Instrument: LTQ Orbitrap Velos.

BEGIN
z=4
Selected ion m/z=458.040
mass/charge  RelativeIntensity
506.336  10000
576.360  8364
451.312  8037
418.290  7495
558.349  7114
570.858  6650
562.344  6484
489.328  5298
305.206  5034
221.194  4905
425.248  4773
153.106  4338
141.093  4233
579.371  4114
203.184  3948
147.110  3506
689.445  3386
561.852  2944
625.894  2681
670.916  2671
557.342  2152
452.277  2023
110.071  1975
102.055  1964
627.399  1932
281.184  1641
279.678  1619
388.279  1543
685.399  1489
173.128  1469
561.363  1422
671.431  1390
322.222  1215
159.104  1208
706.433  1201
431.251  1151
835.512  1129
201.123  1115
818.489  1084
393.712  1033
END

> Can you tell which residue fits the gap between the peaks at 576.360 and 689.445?
Difference 113.085, in line with leucine or isoleucine (L/I) (residue mass 113.084).

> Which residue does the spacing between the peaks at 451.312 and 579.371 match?
With a residue mass of 128.059, glutamine (Q) matches the gap of 128.059.

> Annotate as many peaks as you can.
102.055 (E immonium); 173.128 (SL-CO internal); 201.123 (SL internal); 305.206 (intact tag); 418.290 (b1); 451.312 (y1); 489.328 (b2); 506.336 (y3++); 558.349 (b3-H2O); 561.363 (y2-H2O); 561.852 (y4-H2O++); 562.344 (y2-NH3); 570.858 (y4++); 576.360 (b3); 579.371 (y2); 625.894 (b6++); 627.399 (y5++); 670.916 (y6++); 671.431 (b4-H2O); 689.445 (b4); 706.433 (y7++); 818.489 (b5)

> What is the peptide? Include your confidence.
(+304.21)-LASLEK(+304.21)QK(+304.21) (0.99)

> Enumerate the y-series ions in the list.
y1, y2, y3, y4, y5, y6 and y7.

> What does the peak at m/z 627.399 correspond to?
Ion y5++ is the peak at m/z 627.399: the last 5 residues (LEKQK), charge 2+.

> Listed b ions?
b1, b2, b3, b4, b5 and b6.